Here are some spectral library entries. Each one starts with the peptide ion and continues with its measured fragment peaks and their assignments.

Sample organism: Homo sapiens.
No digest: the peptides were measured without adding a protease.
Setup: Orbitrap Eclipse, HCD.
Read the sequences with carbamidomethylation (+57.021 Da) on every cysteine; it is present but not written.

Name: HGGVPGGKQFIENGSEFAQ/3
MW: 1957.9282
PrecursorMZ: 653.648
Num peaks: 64
120.0787 48 Imm-F
129.1000 8
130.0478 56 y1-17
147.0744 81 y1
147.1001 4
195.0858 18 b2
199.0700 4
201.0859 13 y2-17
218.1120 37 y2
233.1636 5
234.0974 5 b3-18
252.1076 21 b3
323.1819 27 a4
340.1983 7 internal PGGK
351.1774 100 b4
351.2755 5
365.1836 5 y3
474.2404 4 b10-18^2
483.2480 6 b10^2
505.2499 4 b6
525.7936 4
539.8018 4 b11^2
562.2761 7 b7
579.2973 6
604.3146 6 b12^2
615.3224 4 internal PGGKQF
681.3413 4 b14-17^2
689.8559 4 b14^2
690.3661 7 b8
716.3635 5
717.3969 4
724.3628 7 b15-18^2
724.8550 9 b15-17^2
728.4139 9
733.3616 5 b15^2
775.3880 4
780.3773 5
783.8983 5
788.8836 10 b16-18^2
789.3887 15 b16-18^2 M+1
790.4019 6
797.8892 32 b16^2
818.4282 4 b9
857.4383 12
857.9293 8
862.4227 4 b17-18^2
862.9163 5 b17-17^2
871.4241 12 b17^2
893.4415 5
898.4376 5 b18-17^2
906.9505 8 b18^2
965.5112 6 b10
966.4590 4
1078.5785 6 b11
1079.6017 4
1115.5519 4
1207.6290 5 b12
1226.5886 4
1244.5959 10
1246.5640 5
1391.6721 6
1392.6848 7
1462.7035 6
1463.7075 7
Confidence in the match: 99%

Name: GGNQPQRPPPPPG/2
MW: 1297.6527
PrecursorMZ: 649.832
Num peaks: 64
126.0535 29
157.1071 41
167.1163 21
175.1181 25
181.5454 21
195.1117 25
229.0924 16 b3
230.6413 66
235.1176 65
244.6386 40
246.1177 15
249.1449 24
266.1704 16
270.1439 50 y3
277.1397 28
279.1678 52
293.1656 25
294.1657 62
314.1625 23
352.1961 14
367.1998 45 y4
369.2252 39
382.2196 14 internal PQR
384.5391 52
384.8733 32
385.2139 15
391.2202 19
418.2183 16 b8^2
458.2185 13 b9-17^2
464.2533 17 y5
466.7398 38 b9^2
515.2653 51 b10^2
552.6323 19
552.9724 13
561.3055 35 y6
563.7865 22 b11^2
604.6595 14
605.0072 19
634.3366 17
635.0118 24
635.3519 15
644.3426 17
644.6793 43
645.0107 35
674.3528 19
682.8683 37
722.8776 23
731.3908 73
738.3659 45 b7
779.9170 72
790.9222 16
809.4469 25
809.9349 21
819.9227 16
828.4431 100 y8-17
829.4304 14
835.4224 15 b8
857.9615 18
858.4634 26
878.4575 15
896.9715 45
942.5125 79 y9
1250.6295 20
1305.6903 13
Confidence in the match: 99%

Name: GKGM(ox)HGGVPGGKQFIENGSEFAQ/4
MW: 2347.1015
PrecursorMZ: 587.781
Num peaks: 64
120.0798 100 Imm-F
129.1015 7
130.0489 58 y1-17
147.0498 4
147.0755 73 y1
181.5420 6
181.5788 5
184.0595 4
199.0701 7
201.0868 8 y2-17
218.1137 28 y2
241.0906 5
293.1151 4
318.1818 11
340.1974 5 internal PGGK
356.6828 12
370.6798 10 b8^2
461.2272 50
527.2558 7
582.3441 5
582.5755 7
582.8240 4
589.9580 6 b18^3
604.2984 10 b13^2
607.3063 5
612.9772 9
613.3037 14
613.6152 5
615.3217 5 internal PGGKQF
641.2906 5 b7
648.3555 8
655.9835 8
656.3294 10
656.6507 5
676.3549 26 b8-64
687.3932 5
702.3811 5
711.3225 4
712.3639 8
728.4093 9
734.3848 7 b15^2
734.8856 9 b15^2 M+1
740.3545 44 b8
798.9028 10 b16^2
855.9337 5 b17^2
856.4262 7
857.4410 6
884.4278 7 b18^2
884.9419 8
918.9599 6 b19-18^2
919.4464 14 b19-17^2
927.9538 11 b19^2
928.9290 6
951.4485 5 b11
951.9807 4
960.4764 10
961.4561 6
978.4960 5
978.9818 6
983.4747 11 b20-18^2
992.4723 46 b20^2
1066.0023 7 b21^2
1244.5967 7
1245.5710 5
Confidence in the match: 98%

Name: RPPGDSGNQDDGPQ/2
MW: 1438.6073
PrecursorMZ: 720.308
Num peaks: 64
127.0852 10 internal PG-28
130.0491 6 y1-17
147.0752 20 y1
155.0804 13 internal PG
181.5555 5
224.1019 6
226.1184 6 y2-18
227.1024 12 y2-17
237.1346 4 b2-17
244.1287 100 y2
252.0968 4
254.1608 18 b2
284.1220 4 y3-17
301.1509 28 y3
321.1231 3
339.1296 3
367.1515 3
398.1722 3 y4-18
408.2353 4 b4
416.1759 5 y4
495.1938 5
506.2367 6 b5-17
513.2021 4 y5-18
523.2640 31 b5
531.2148 4
533.9566 4
534.2801 3
589.7481 3 b12-18^2
590.2465 4 b12-17^2
598.7559 6 b12^2
610.2880 6 b6
615.7575 3
638.2733 4 b13-18^2
638.7646 5 b13-17^2
647.2842 5 b13^2
667.3167 10 b7
684.3380 4
693.7747 3
702.3096 4
702.7932 5
703.3078 7
711.3170 10 p-18^2
711.8091 13 p-17^2
753.3640 6 a8
764.3463 3
781.3608 21 b8
881.4248 12 a9
882.4155 4
886.3507 3
909.4185 23 b9
952.4573 4
1007.4254 7 b10-17
1024.4434 36 b10
1041.4641 5
1067.4932 6
1121.4675 7 b11-18
1122.4413 12 b11-17
1139.4727 59 b11
1161.4397 3
1168.4908 6
1178.4755 9 b12-18
1179.4722 16 b12-17
1186.4677 4 y12
1196.4939 78 b12
Confidence in the match: 99%